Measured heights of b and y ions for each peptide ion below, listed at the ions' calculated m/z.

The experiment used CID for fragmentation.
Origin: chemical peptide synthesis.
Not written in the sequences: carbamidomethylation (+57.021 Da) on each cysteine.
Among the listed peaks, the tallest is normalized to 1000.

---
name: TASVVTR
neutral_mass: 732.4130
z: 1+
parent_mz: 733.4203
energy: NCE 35
MZ: [260.124, 276.167, 359.193, 375.235, 458.261, 474.303, 559.309, 561.336, 632.373]
RelativeIntensity: [400, 367, 800, 467, 1000, 900, 333, 767, 633]
ion: ["b3", "y2", "b4", "y3", "b5", "y4", "b6", "y5", "y6"]

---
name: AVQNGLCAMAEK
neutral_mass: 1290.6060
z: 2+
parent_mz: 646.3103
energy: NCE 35
MZ: [276.155, 299.171, 347.193, 355.154, 411.696, 413.214, 440.207, 470.236, 478.233, 497.228, 549.270, 561.258, 583.320, 610.792, 709.301, 743.350, 814.388, 822.385, 879.406, 945.428, 993.449, 1016.465, 1121.508, 1145.508]
RelativeIntensity: [50, 70, 170, 30, 20, 70, 20, 60, 130, 30, 190, 1000, 140, 90, 390, 60, 70, 120, 240, 160, 370, 100, 110, 100]
ion: ["y2", "b3", "y3", "y6++", "y7++", "b4", "y8++", "b5", "y4", "y9++", "y5", "y10++", "b6", "y11++", "y6", "b7", "b8", "y7", "y8", "b9", "y9", "b10", "y10", "b11"]

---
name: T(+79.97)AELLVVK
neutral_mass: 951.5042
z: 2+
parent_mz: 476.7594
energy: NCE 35
MZ: [147.113, 229.670, 246.181, 253.058, 286.213, 345.250, 350.734, 382.101, 386.252, 458.334, 495.185, 571.418, 608.269, 700.460, 707.338, 771.497, 806.406]
RelativeIntensity: [190, 30, 460, 240, 30, 590, 60, 820, 90, 1000, 170, 930, 310, 790, 610, 280, 450]
ion: ["y1", "y4++", "y2", "b2", "y5++", "y3", "y6++", "b3", "y7++", "y4", "b4", "y5", "b5", "y6", "b6", "y7", "b7"]

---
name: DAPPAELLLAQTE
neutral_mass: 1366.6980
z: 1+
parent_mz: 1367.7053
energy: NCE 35
MZ: [561.288, 674.372, 694.341, 787.456, 807.425, 916.499, 920.509, 991.546, 1084.589, 1119.604, 1181.641, 1220.652, 1252.678]
RelativeIntensity: [10, 30, 40, 40, 210, 10, 650, 1000, 10, 540, 780, 690, 20]
ion: ["y5", "y6", "b7", "y7", "b8", "y8", "b9", "b10", "y10", "b11", "y11", "b12", "y12"]

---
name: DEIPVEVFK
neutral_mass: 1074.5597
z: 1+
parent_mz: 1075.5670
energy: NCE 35
MZ: [358.161, 393.250, 455.214, 522.292, 554.282, 621.361, 683.325, 718.413, 782.393, 831.497, 929.461, 960.540]
RelativeIntensity: [20, 80, 30, 150, 30, 20, 100, 1000, 200, 400, 130, 340]
ion: ["b3", "y3", "b4", "y4", "b5", "y5", "b6", "y6", "b7", "y7", "b8", "y8"]

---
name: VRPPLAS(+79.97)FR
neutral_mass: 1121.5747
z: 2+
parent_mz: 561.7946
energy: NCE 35
MZ: [175.119, 225.645, 256.177, 282.187, 317.705, 322.187, 337.157, 353.230, 385.683, 401.205, 434.210, 450.282, 474.739, 489.186, 634.404, 673.307, 770.360, 801.402, 867.412, 948.470]
RelativeIntensity: [200, 20, 630, 40, 50, 730, 30, 40, 70, 60, 140, 100, 70, 180, 120, 60, 270, 70, 1000, 80]
ion: ["y1", "b4++", "b2", "b5++", "b6++", "y2", "y5++", "b3", "y6++", "b7++", "y7++", "b4", "b8++", "y3", "b6", "y5", "y6", "b7", "y7", "b8"]